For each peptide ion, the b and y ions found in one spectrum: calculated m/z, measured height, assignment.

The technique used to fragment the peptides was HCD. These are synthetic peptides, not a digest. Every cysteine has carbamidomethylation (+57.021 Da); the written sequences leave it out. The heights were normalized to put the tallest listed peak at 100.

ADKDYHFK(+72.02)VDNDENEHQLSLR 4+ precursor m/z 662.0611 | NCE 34
(175.12 100) [y1];(187.07 11) [b2];(288.20 24) [y2];(315.17 19) [b3];(365.66 13) [b6^2];(375.24 34) [y3];(377.22 32) [y6^2];(430.19 24) [b4];
(488.32 55) [y4];(539.25 15) [b8^2];(563.29 20) [y9^2];(616.38 76) [y5];(677.82 12) [y11^2];(703.32 14) [b11^2];(730.32 37) [b6];(735.33 50) [y12^2];
(739.35 19) [y17^3];(753.44 60) [y6];(760.84 19) [b12^2];(777.69 21) [y18^3];(784.87 39) [y13^2];(820.39 13) [y19^3];(877.38 22) [b7];(882.48 20) [y7];
(884.93 19) [y14^2];(996.52 22) [y8]

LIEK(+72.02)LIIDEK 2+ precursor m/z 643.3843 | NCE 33
(147.11 18) [y1];(227.18 52) [b2];(276.16 42) [y2];(356.22 8) [b3];(391.18 53) [y3];(465.78 3) [y7^2];(504.27 64) [y4];(530.30 4) [y8^2];
(556.33 41) [b4];(586.84 2) [y9^2];(617.35 52) [y5];(669.42 17) [b5];(730.43 62) [y6];(782.50 5) [b6];(930.55 41) [y7];(1059.59 100) [y8];
(1172.68 12) [y9]

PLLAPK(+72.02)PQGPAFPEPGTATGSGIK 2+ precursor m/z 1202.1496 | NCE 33
(147.11 8) [y1];(211.14 56) [b2];(324.23 53) [b3];(395.27 36) [b4];(461.27 14) [y5];(492.32 8) [b5];(562.32 12) [y6];(633.36 6) [y7];
(692.43 16) [b6];(715.37 14) [y15^2];(734.40 7) [y8];(791.43 7) [y9];(856.44 25) [y18^2];(888.48 100) [y10];(974.57 8) [b9];(1005.02 9) [y20^2];
(1040.54 5) [y21^2];(1114.57 97) [y12];(1261.64 19) [y13];(1289.73 11) [b12];(1429.73 23) [y15];(1486.75 28) [y16];(1711.86 46) [y18]

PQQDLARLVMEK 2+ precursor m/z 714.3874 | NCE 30
(147.11 80) [y1];(226.12 80) [b2];(276.16 20) [y2];(407.20 40) [y3];(469.20 60) [b4];(511.29 40) [b9^2];(665.86 60) [y11^2];(959.57 40) [y8];
(1021.58 60) [b9];(1074.60 40) [y9];(1152.62 40) [b10];(1202.66 100) [y10]

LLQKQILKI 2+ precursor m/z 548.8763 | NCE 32
(132.10 8) [y1];(227.18 53) [b2];(260.20 100) [y2];(306.20 2) [b5^2];(355.23 33) [b3];(362.74 3) [b6^2];(371.76 2) [y6^2];(373.28 19) [y3];
(419.28 1) [b7^2];(435.79 24) [y7^2];(483.33 55) [b4];(486.36 9) [y4];(492.33 85) [y8^2];(611.39 74) [b5];(614.42 18) [y5];(724.47 88) [b6];
(742.52 51) [y6];(837.56 69) [b7];(870.58 67) [y7];(965.65 3) [b8];(983.66 20) [y8]

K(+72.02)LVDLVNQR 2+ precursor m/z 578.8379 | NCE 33
(175.12 9) [y1];(303.18 2) [y2];(314.21 25) [b2];(413.28 13) [b3];(417.22 12) [y3];(516.29 15) [y4];(528.30 5) [b4];(629.37 36) [y5];
(641.39 1) [b5];(744.40 57) [y6];(843.47 100) [y7];(956.55 24) [y8]

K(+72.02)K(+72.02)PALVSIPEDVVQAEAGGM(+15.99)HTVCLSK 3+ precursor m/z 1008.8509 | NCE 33
(147.11 13) [y1];(201.12 9) [b2^2];(234.14 10) [y2];(347.23 6) [y3];(401.24 100) [b2];(569.33 10) [b4];(682.41 15) [b5];(781.48 16) [b6];
(851.92 7) [y16^2];(981.60 17) [b8];(1048.49 9) [y9];(1105.51 6) [y10]

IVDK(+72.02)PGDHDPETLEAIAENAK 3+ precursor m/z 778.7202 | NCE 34
(147.11 82) [y1];(213.16 56) [b2];(218.15 24) [y2];(328.19 16) [b3];(332.19 30) [y3];(423.22 10) [y8^2];(461.24 37) [y4];(532.27 90) [y5];
(645.36 47) [y6];(716.39 65) [y7];(797.40 9) [b7];(845.44 40) [y8];(903.93 100) [y17^2];(958.52 13) [y9];(1003.99 29) [y18^2];(1049.49 12) [b9];
(1059.57 27) [y10];(1061.50 32) [y19^2];(1111.03 17) [y20^2];(1275.59 22) [b11];(1285.66 67) [y12];(1376.63 11) [b12]